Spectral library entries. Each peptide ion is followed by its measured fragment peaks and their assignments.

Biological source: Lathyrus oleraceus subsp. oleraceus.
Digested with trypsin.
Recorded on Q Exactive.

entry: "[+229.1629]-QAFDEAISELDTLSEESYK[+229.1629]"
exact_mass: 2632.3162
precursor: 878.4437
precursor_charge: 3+
mz: [2676.59, 2646.85, 2457.00, 1220.60, 1202.59, 1091.57, 1073.55, 1004.53, 971.49, 953.48, 891.44, 890.44, 884.46, 863.45, 820.40, 792.41, 755.41, 742.33, 737.40, 711.45, 691.36, 626.37, 576.33, 561.36, 546.28, 539.34, 510.22, 452.22, 446.23, 433.30, 429.27, 427.18, 410.71, 401.27, 399.19, 397.14, 376.28, 358.23, 330.23, 330.17, 312.16, 302.17, 284.16, 262.66, 259.27, 259.09, 257.26, 255.25, 254.15, 253.25, 245.08, 230.17, 229.12, 217.08, 215.14, 201.12, 197.13, 189.09, 187.14, 183.11, 173.15, 171.08, 136.08, 120.08]
y: [5, 8, 4, 12, 6, 4, 12, 22, 35, 5, 100, 3, 10, 8, 66, 8, 18, 2, 4, 2, 53, 30, 17, 3, 3, 24, 2, 2, 12, 2, 11, 3, 7, 2, 2, 9, 43, 11, 3, 7, 11, 2, 4, 2, 16, 2, 21, 42, 5, 47, 5, 28, 4, 28, 3, 4, 3, 10, 4, 5, 3, 2, 4, 4]
assignment: [null, null, null, "b9", "b9-H2O", "b8", "b8-H2O", "b7", "y6", "y6-H2O", "b6", null, "y5", "a6", "b5", "a5", "y4", null, "y4-H2O", null, "b4", "y3", "b3", null, null, "y2", null, null, null, null, "b2", null, null, "a2", null, null, "y1", "b1", "a1", "internal ISE", "internal ISE-H2O", "internal TLS", "internal TLS-H2O", null, null, "internal EE", null, null, null, null, "internal DE", "tag ion", "internal LD", "internal SE", "internal TL", "internal IS", "internal TL-H2O", "internal SE-CO", "internal TL-CO", "internal IS-H2O", null, null, "Y immonium", "F immonium"]
How sure: 99%

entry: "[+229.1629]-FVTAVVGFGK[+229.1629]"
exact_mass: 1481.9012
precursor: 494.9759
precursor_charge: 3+
mz: [1480.08, 903.55, 846.53, 747.46, 736.45, 719.47, 648.39, 647.39, 637.39, 630.38, 620.40, 606.35, 604.36, 602.35, 580.36, 577.35, 576.37, 559.34, 549.36, 533.37, 533.33, 482.27, 476.31, 476.27, 448.31, 433.30, 432.29, 380.28, 377.24, 376.30, 376.27, 349.30, 349.24, 343.25, 315.69, 290.69, 276.17, 259.27, 257.26, 255.26, 253.25, 248.18, 230.17, 229.17, 224.66, 205.10, 188.16, 186.15, 177.10, 176.16, 173.15, 171.15, 157.10, 120.08, 110.07]
y: [2, 2, 1, 37, 7, 9, 100, 3, 42, 22, 17, 1, 7, 1, 15, 62, 3, 33, 4, 2, 8, 1, 25, 1, 7, 71, 2, 2, 27, 1, 17, 1, 8, 1, 2, 1, 1, 30, 36, 40, 40, 2, 38, 1, 1, 2, 2, 1, 16, 1, 2, 2, 2, 46, 1]
assignment: [null, "b7", "b6", "b5", "y5", "a5", "b4", null, "y4", "b4-H2O", "a4", null, null, null, "y3", "b3", null, "b3-H2O", "a3", null, null, null, "b2", null, "a2", "y2", null, null, "b1", null, "y1", null, "a1", null, null, "y3++", null, null, null, null, null, null, "tag ion", null, null, "internal GF", null, null, "internal GF-CO", null, null, null, "internal VG", "F immonium", null]
How sure: 99%

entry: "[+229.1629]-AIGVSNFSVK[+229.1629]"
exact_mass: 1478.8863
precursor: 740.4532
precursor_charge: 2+
mz: [1479.89, 1461.88, 1324.78, 1322.77, 1308.76, 1250.73, 1179.70, 1104.63, 1086.61, 1066.61, 1009.59, 1005.56, 987.55, 977.56, 959.51, 918.52, 910.52, 892.51, 890.53, 845.47, 823.49, 817.49, 771.45, 753.45, 746.41, 743.46, 718.41, 709.45, 657.41, 639.40, 570.38, 562.38, 542.39, 502.28, 489.36, 475.34, 474.29, 471.31, 457.26, 418.17, 414.29, 388.24, 386.30, 376.28, 351.31, 349.15, 301.24, 301.21, 275.19, 273.21, 259.27, 257.26, 255.25, 253.25, 248.18, 230.17, 229.19, 202.08, 188.16, 186.15, 175.16, 175.12, 173.15, 120.08]
y: [22, 4, 14, 3, 1, 3, 3, 3, 2, 8, 2, 9, 2, 3, 2, 7, 12, 1, 5, 2, 3, 1, 13, 3, 3, 2, 4, 7, 7, 2, 12, 13, 8, 7, 1, 9, 5, 26, 1, 1, 15, 3, 10, 25, 2, 2, 1, 42, 2, 25, 32, 49, 80, 100, 2, 62, 1, 2, 3, 5, 2, 2, 4, 2]
assignment: ["prec", null, null, null, null, null, "y9", "b9", "b9-H2O", "y8", "y7", "b8", "b8-H2O", "a8", null, "b7", "y6", "y6-H2O", "a7", null, "y5", null, "b6", "b6-H2O", null, "a6", null, "y4", "b5", "b5-H2O", "b4", "y3", "a4", null, null, "y2", null, "b3", null, null, "b2", null, "a2", "y1", null, "internal SNF", null, "b1", null, "a1", null, null, null, null, null, "tag ion", null, null, null, null, null, null, null, "F immonium"]
How sure: 99%

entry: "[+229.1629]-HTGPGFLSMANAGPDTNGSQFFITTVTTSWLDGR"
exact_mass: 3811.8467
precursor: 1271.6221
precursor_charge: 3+
mz: [3456.59, 2449.49, 2046.03, 1644.86, 1496.78, 1472.73, 1470.74, 1413.71, 1349.71, 1342.68, 1236.62, 1228.63, 1157.60, 1139.59, 1135.58, 1034.53, 1026.56, 1008.55, 939.53, 935.46, 911.53, 834.41, 826.44, 798.45, 733.36, 679.37, 646.33, 525.30, 507.29, 468.28, 467.19, 460.25, 443.23, 424.25, 422.17, 369.18, 367.23, 365.14, 347.17, 339.23, 315.18, 314.13, 296.12, 274.12, 270.11, 267.15, 261.16, 259.27, 257.26, 255.25, 253.25, 232.14, 230.17, 216.10, 215.11, 213.09, 201.12, 198.09, 186.09, 175.12, 173.15, 159.09, 155.08, 120.08]
y: [5, 4, 5, 5, 13, 5, 6, 7, 15, 27, 33, 7, 10, 10, 21, 11, 34, 90, 43, 36, 11, 14, 72, 74, 15, 46, 5, 24, 5, 29, 6, 8, 4, 6, 5, 8, 36, 4, 7, 15, 12, 9, 9, 11, 12, 5, 5, 13, 14, 24, 34, 100, 32, 9, 9, 17, 4, 7, 4, 16, 9, 9, 6, 19]
assignment: [null, null, null, null, "y13", null, "b13", "b12", "y12", "b11", "y11", "b10", "b9", "b9-H2O", "y10", "y9", "b8", "b8-H2O", "b7", "y8", "a7", "y7", "b6", "a6", "y6", "b5", "y5", "b3", "b3-H2O", "b2", null, "y4", "y4-NH3", null, null, null, "b1", null, "y3", "a1", null, "internal PDT", "internal PDT-H2O", "internal SW", "internal GPD", null, "internal FL", null, null, null, null, "y2", "tag ion", "internal TN", "y2-NH3", "internal PD", "internal LS", "internal TN-H2O", "internal AN", "y1", null, "W immonium", "internal GP", "F immonium"]
How sure: 99%

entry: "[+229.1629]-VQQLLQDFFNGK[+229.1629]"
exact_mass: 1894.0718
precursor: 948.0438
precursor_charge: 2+
mz: [1895.08, 1740.97, 1739.99, 1722.96, 1310.72, 1201.68, 1197.64, 1084.56, 1054.61, 1037.59, 956.50, 939.58, 900.50, 841.48, 811.52, 798.46, 783.53, 699.39, 698.44, 694.41, 671.41, 670.45, 599.37, 585.36, 557.36, 547.34, 530.31, 500.30, 474.32, 457.30, 433.30, 430.29, 429.30, 376.28, 370.21, 357.18, 353.18, 351.31, 329.24, 301.24, 268.17, 259.27, 257.26, 257.12, 255.25, 253.25, 244.09, 242.15, 240.10, 239.11, 230.17, 228.13, 226.12, 211.14, 204.09, 197.13, 188.16, 186.15, 183.15, 175.12, 173.15, 138.05, 120.08, 110.07]
y: [7, 2, 2, 2, 2, 2, 6, 5, 13, 3, 8, 4, 3, 15, 12, 3, 2, 7, 20, 9, 3, 7, 2, 37, 13, 10, 3, 2, 7, 25, 15, 2, 4, 11, 2, 2, 5, 3, 28, 22, 2, 27, 45, 3, 73, 100, 3, 2, 3, 2, 74, 2, 2, 2, 2, 2, 4, 6, 2, 2, 5, 3, 4, 3]
assignment: ["prec", null, null, null, "y9", "b8", "y8", "y7", "b7", "b7-NH3", "y6", "b6", null, "y5", "b5", null, "a5", null, "b4", "y4", null, null, null, "b3", "a3", "y3", "y3-NH3", null, null, "b2", "y2", null, "a2", "y1", "internal QQL", "internal LQD", null, null, "b1", "a1", null, null, null, null, null, null, null, null, null, null, "tag ion", null, null, null, null, null, null, null, null, null, null, null, "F immonium", null]
How sure: 99%

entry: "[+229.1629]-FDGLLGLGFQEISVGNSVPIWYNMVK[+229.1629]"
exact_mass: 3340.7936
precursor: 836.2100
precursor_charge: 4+
mz: [2286.27, 2138.17, 2127.07, 1607.97, 1406.76, 1382.86, 1354.86, 1279.71, 1277.71, 1269.77, 1149.65, 1121.66, 1070.09, 1069.57, 1009.62, 1002.58, 945.56, 917.57, 883.49, 832.48, 775.46, 741.47, 732.48, 720.43, 662.37, 634.38, 633.41, 625.30, 621.40, 606.38, 561.86, 549.29, 520.33, 492.27, 475.34, 433.30, 424.26, 416.74, 397.22, 377.24, 376.28, 322.15, 276.13, 259.27, 259.10, 258.11, 255.25, 253.25, 248.18, 241.09, 240.10, 230.17, 228.13, 226.12, 211.14, 205.10, 197.13, 183.15, 177.10, 159.11, 159.09, 136.08, 120.08, 110.07]
y: [7, 13, 6, 19, 24, 100, 13, 32, 7, 61, 16, 8, 10, 19, 14, 55, 41, 9, 27, 84, 38, 10, 9, 31, 59, 16, 14, 11, 7, 24, 13, 20, 22, 23, 58, 34, 6, 8, 10, 7, 78, 7, 9, 49, 12, 18, 48, 56, 6, 16, 6, 56, 6, 8, 19, 6, 9, 28, 10, 6, 29, 16, 77, 13]
assignment: [null, null, null, null, "b11", null, null, "y8", "b10", null, "b9", "a9", null, "y6", null, "b8", "b7", "a7", "y5", "b6", "b5", null, null, "y4", "b4", "a4", null, null, null, "y3", null, "b3", null, "b2", "y2", null, null, null, "internal PIW", "b1", "y1", null, "internal FQ", null, "internal GNS", "internal QE", null, null, null, "internal GNS-H2O", "internal QE-H2O", "tag ion", "internal GLG", null, "internal PI", "internal GF", "internal VP", "internal PI-CO", "internal GF-CO", null, "W immonium", "Y immonium", "F immonium", null]
How sure: 99%